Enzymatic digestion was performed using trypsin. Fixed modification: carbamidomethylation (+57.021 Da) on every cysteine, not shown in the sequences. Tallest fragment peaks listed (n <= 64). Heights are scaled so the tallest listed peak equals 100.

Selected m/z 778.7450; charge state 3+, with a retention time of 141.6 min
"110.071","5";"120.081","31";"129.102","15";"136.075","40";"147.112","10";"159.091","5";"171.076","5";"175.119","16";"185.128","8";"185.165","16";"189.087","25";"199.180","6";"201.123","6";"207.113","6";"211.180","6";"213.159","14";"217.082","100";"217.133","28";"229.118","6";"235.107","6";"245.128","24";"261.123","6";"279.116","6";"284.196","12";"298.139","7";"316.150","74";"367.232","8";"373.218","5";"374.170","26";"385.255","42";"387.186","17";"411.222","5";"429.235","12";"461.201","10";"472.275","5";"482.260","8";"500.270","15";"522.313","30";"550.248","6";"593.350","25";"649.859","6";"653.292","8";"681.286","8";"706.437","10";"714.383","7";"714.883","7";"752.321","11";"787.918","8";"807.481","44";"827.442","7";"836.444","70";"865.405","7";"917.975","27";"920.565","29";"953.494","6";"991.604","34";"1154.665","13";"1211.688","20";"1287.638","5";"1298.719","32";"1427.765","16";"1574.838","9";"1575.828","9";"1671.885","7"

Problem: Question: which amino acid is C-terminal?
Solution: That is arginine (R).

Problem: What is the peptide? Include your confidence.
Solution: SEVIAYPFESGYAITLAHPLR
Assignment confidence: 99%

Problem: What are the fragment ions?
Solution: 110.071 imm. H; 120.081 imm. F; 136.075 imm. Y; 175.119 y1; 185.128 internal-IA; 185.165 internal-VI-CO; 189.087 a2; 201.123 internal-EV-CO; 207.113 internal-AY-CO; 213.159 internal-VI; 217.082 b2; 217.133 internal-PF-CO; 229.118 internal-EV; 235.107 internal-AY; 245.128 internal-PF; 261.123 internal-YP; 284.196 internal-VIA; 298.139 b3-H2O; 316.150 b3; 374.170 internal-PFE; 385.255 y3; 411.222 b4-H2O; 429.235 b4; 461.201 internal-PFES; 472.275 a5; 482.260 b5-H2O; 500.270 b5; 522.313 y4; 593.350 y5; 649.859 y12++; 681.286 internal-PFESGY; 706.437 y6; 714.383 y13++; 714.883 y13++ isotope; 787.918 y14++; 807.481 y7; 827.442 y15-H2O++; 836.444 y15++; 917.975 y16++; 920.565 y8; 953.494 y17++; 991.604 y9; 1154.665 y10; 1211.688 y11; 1298.719 y12; 1427.765 y13; 1574.838 y14; 1575.828 y14 isotope; 1671.885 y15